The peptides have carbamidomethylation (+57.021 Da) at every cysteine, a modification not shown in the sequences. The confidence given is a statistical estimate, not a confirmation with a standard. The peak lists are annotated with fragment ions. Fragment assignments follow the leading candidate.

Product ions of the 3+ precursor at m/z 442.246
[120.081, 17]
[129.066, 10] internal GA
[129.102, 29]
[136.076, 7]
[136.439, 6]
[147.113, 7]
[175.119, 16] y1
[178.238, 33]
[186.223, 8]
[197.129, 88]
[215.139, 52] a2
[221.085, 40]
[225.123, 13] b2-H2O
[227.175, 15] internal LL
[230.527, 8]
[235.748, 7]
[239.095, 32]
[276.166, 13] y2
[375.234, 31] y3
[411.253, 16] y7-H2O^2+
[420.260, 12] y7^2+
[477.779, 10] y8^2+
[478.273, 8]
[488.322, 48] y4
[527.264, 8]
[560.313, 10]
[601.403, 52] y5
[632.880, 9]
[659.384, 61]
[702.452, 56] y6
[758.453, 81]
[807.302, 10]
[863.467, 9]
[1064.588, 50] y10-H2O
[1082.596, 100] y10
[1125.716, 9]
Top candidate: ELGADHTLLVTR
Reliability: 99%
Mods: none | Formula: C57H97N17O19 | Calculated mass: 1323.7147 Da | Share of listed intensity explained: 50% | Bonds covered: 9 of 11 | Protein: Sorbitol dehydrogenase (LOC113503578, A0A7E5WL03) | Location: 211-222 | Order taken from the database: E1-L2, G3-A4

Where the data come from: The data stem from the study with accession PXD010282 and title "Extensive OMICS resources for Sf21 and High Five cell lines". Species listed for the study: Spodoptera frugiperda and Trichoplusia ni. The sample: strain: High Five; material: cells; extract: tryptic peptides, high pH reversed-phase prefractionated; method: MaxQuant Andromeda peak list, HCD FTMS. The enzyme used for digestion was trypsin. The peak lists were processed by MaxQuant, which moves fragments of known charge to their 1+ m/z.